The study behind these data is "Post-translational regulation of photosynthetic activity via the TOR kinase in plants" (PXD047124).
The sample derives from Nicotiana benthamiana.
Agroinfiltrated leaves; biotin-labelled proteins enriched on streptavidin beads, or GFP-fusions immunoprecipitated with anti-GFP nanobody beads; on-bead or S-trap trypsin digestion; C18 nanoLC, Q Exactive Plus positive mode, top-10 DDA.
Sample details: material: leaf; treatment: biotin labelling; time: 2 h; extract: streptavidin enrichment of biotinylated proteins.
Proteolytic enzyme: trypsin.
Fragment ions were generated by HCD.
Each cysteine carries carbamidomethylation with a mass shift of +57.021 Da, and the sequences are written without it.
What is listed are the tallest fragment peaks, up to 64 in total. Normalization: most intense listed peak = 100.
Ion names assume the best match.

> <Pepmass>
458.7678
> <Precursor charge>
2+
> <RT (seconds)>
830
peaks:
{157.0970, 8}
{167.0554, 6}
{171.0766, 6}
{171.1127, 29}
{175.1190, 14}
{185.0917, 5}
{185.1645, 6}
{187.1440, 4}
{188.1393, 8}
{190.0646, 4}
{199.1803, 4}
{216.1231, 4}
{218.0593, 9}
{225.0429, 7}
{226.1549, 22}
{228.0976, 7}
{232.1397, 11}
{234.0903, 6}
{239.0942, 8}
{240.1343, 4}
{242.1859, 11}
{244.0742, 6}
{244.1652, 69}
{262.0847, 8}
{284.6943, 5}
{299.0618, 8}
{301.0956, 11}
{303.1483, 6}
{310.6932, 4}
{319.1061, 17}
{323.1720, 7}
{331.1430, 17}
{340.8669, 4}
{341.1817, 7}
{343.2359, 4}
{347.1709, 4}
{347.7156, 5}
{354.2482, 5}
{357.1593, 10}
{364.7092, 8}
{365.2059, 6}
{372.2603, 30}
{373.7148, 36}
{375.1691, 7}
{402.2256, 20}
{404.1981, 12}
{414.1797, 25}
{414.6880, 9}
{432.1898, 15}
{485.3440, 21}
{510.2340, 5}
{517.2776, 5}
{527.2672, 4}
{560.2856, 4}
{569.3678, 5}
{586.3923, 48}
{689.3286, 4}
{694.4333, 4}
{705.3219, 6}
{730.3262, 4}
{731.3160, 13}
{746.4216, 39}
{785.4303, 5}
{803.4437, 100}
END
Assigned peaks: y2 +PK (244.17); y3 +K (372.26); y4 +I (485.34); y5 +T (586.39); y6 +C (746.42); y6^2 (373.71); y7 +G (803.44); y7^2 (402.23); b2 +LG (171.11); b3 +C (331.14); b4 +T (432.19); y2-H2O (226.15); y3-H2O (354.25); y5-NH3 (569.37); y5-H2O^2 (284.69); y6-H2O^2 (364.71); y6-NH3^2 (365.21); y7-H2O (785.43); b4-H2O (414.18); b5-H2O (527.27); a3 (303.15); a4 (404.20); internal GC-CO (190.06); internal GC (218.06); internal CT-CO (234.09); internal IK (242.19); internal CT-H2O (244.07); internal CT (262.08); internal GCT-H2O (301.10); internal GCT (319.11); internal TIK (343.24); internal CTI-H2O (357.16); internal CTI (375.17)
Leading candidate: LGCTIKPK
Posterior probability: 0.99
Modified residues: only the fixed ones | Calculated monoisotopic mass: 915.5212 Da | Intensity explained: 76% | Neutral mass: 915.521 Da | Termini: one end was not made by the enzyme | Stretches of unproven order: P7-K8